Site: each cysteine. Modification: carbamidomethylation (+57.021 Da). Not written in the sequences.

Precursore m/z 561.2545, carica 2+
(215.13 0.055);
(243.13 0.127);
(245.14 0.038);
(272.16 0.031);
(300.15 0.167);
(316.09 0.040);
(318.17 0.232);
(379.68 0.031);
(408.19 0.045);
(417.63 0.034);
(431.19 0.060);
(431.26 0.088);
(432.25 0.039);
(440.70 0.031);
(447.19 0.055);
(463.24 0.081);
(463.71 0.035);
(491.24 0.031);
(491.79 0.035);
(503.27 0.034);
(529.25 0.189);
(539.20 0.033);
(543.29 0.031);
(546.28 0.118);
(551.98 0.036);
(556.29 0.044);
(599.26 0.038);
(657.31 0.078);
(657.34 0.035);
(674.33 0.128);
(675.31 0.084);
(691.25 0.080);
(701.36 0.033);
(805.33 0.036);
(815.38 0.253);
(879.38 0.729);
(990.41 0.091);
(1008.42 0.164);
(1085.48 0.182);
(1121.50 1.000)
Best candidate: IEGM(ox)EDIGGGK (99%)
Molecular formula: C45H76N12O19S
Theoretical neutral mass: 1120.5070 Da
Share of listed intensity explained: 74%
Bonds covered: 6 of 10
Precursor neutral mass: 1120.494 Da
Residues the ladder does not order: E5-D6, G8-K11
Peak identities:
  215.13 a2
  243.13 b2
  272.16 a3
  300.15 b3
  318.17 y4
  431.19 y9-H2O++
  431.26 y5
  447.19 b4
  529.25 y6-NH3
  657.31 y7-H2O
  691.25 b6
  805.33 y8-NH3
  815.38 y9-CH4SO
  879.38 y9
  990.41 y10-H2O
  1008.42 y10
  1121.50 precursor

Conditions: The peptides come from proteins digested with trypsin.